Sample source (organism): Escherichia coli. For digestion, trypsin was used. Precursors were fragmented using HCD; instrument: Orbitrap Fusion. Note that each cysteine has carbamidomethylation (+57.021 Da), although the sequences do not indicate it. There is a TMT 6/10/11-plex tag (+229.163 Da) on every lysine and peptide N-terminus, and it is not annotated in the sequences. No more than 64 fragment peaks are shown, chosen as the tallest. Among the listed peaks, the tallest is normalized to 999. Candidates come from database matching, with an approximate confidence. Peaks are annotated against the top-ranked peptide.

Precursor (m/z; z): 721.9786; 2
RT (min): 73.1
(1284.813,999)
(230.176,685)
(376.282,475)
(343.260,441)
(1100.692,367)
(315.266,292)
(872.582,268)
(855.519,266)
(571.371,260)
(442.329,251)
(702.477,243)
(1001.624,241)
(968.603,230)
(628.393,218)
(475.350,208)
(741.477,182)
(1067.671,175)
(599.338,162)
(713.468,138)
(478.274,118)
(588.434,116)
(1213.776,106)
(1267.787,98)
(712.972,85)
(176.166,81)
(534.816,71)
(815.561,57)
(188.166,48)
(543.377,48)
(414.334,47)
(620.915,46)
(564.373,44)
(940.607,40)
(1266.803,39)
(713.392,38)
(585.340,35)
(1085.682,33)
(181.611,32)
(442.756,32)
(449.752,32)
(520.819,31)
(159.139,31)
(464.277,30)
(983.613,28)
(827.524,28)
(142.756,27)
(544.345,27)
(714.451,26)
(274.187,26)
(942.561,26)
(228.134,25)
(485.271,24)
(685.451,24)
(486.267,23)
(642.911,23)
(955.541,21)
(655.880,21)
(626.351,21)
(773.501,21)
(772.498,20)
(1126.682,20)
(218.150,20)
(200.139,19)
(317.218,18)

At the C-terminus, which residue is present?
K, lysine.

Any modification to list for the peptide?
No modifications to list.

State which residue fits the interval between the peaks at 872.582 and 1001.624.
The difference is 129.042, which corresponds to glutamate (E), residue mass 129.043.

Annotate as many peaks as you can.
376.28: y1, 343.26: b1, 1100.69: y8, 315.27: a1, 872.58: y6, 855.52: b6, 571.37: b3, 442.33: b2, 702.48: y4, 1001.62: y7, 968.60: b7, 628.39: b4, 475.35: y2, 741.48: b5, 1067.67: b8, 713.47: parent-NH3 2+, 588.43: y3, 712.97: parent-H2O 2+, 815.56: y5, 543.38: a3, 414.33: a2, 940.61: a7, 983.61: y7-H2O, 827.52: a6, 228.13: int IN, 685.45: y4-NH3, 200.14: int IN-CO

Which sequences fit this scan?
IVEGINLVK (high)